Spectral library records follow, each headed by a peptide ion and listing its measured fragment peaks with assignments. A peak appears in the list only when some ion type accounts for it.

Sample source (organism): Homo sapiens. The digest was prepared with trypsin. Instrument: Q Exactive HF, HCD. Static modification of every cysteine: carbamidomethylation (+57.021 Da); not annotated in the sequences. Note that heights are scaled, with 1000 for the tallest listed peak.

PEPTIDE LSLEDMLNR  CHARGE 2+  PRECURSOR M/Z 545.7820
1) (173.128 845) a2
2) (175.119 767) y1
3) (183.113 272) b2-H2O
4) (201.123 1000) b2
5) (358.161 613) int(LED)
6) (360.160 319) int(DML)
7) (648.311 459) y5
8) (777.355 712) y6
9) (890.436 311) y7
10) (977.470 476) y8
ID confidence: 0.99